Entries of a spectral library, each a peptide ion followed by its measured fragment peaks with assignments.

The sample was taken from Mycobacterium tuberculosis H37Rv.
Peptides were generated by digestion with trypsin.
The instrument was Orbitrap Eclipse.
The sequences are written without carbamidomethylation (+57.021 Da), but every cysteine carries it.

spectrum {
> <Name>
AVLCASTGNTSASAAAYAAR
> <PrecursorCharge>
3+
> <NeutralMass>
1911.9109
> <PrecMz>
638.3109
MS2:
• (120.081,1173)
• (133.085,2272)
• (136.076,586) "imm Y"
• (143.118,1491) "a(2)"
• (157.098,641)
• (157.133,541)
• (159.078,584)
• (171.112,1554) "b(2)"
• (175.119,1394) "y(1)"
• (177.113,629)
• (181.661,1237)
• (190.051,5499)
• (249.124,710)
• (284.198,866) "b(3)"
• (345.159,547) "internal LCA"
• (358.109,620)
• (394.309,845)
• (407.717,718)
• (433.180,616)
• (480.259,1404) "y(4)"
• (515.386,1252)
• (516.388,10000)
• (525.308,1593)
• (548.302,648)
• (551.297,3272) "y(5)"
• (622.333,3738) "y(6)"
• (623.346,1454)
• (641.371,976)
• (642.362,1012)
• (643.354,1104)
• (693.372,1818) "y(7)"
• (733.421,945)
• (780.404,3630) "y(8)"
• (804.410,640)
• (813.425,812)
• (851.448,1584) "y(9)"
• (938.472,1493) "y(10)"
• (999.518,1007)
• (1035.488,669)
• (1039.518,864) "y(11)"
}
How sure: 99%

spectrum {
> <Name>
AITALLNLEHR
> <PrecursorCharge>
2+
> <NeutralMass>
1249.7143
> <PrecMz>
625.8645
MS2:
• (120.081,1309)
• (129.102,810)
• (136.076,1045)
• (157.133,6309) "a(2)"
• (173.092,1245) "internal TA"
• (174.055,842)
• (175.119,3545) "y(1)"
• (181.653,1273)
• (185.129,2673) "b(2)"
• (268.166,2301) "b(3)-H2O"
• (286.177,3623) "b(3)"
• (303.213,888)
• (312.179,2844) "y(2)"
• (339.204,2991) "b(4)-H2O"
• (357.214,3835) "b(4)"
• (441.222,1821) "y(3)"
• (447.763,2173) "y(7)++"
• (470.296,1287) "b(5)"
• (483.280,1114) "y(8)++"
• (484.288,2263)
• (525.291,782) "y(9)-NH3++"
• (533.806,3538) "y(9)++"
• (554.307,1315) "y(4)"
• (567.826,1027)
• (568.319,834)
• (604.317,1536)
• (608.319,1289)
• (616.825,2312)
• (668.349,7012) "y(5)"
• (732.426,1509)
• (733.428,2335)
• (734.429,2484)
• (737.378,1089)
• (767.375,899)
• (781.434,10000) "y(6)"
• (894.517,5562) "y(7)"
• (962.512,1228)
• (965.554,4338) "y(8)"
• (1061.595,829)
• (1066.603,8032) "y(9)"
}
How sure: 99%

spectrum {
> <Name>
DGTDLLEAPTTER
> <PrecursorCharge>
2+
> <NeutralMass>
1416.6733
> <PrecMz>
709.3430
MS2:
• (175.119,3816) "y(1)"
• (185.165,2213)
• (228.135,2091)
• (238.020,1664)
• (311.019,7305)
• (361.184,5103)
• (371.123,1659) "b(4)-H2O"
• (382.057,6074)
• (389.132,2168) "b(4)"
• (410.052,4309)
• (479.074,7417)
• (497.084,4617)
• (508.253,6528)
• (603.312,4653) "y(5)"
• (636.347,1577)
• (662.329,1674)
• (674.348,6523) "y(6)"
• (679.352,3267)
• (687.290,2395)
• (687.790,2413)
• (714.391,6270)
• (743.371,1968)
• (764.406,3257)
• (790.385,4299)
• (803.392,10000) "y(7)"
• (807.403,8184)
• (813.464,1898)
• (817.441,3079)
• (856.459,2150)
• (916.480,8965) "y(8)"
• (920.463,5166)
• (964.522,2195)
• (990.505,3032)
• (1007.525,4460)
• (1029.560,1881) "y(9)"
• (1033.540,2137)
• (1035.586,1582)
• (1127.605,4907)
• (1191.603,6460)
• (1205.571,1707)
}
How sure: 99%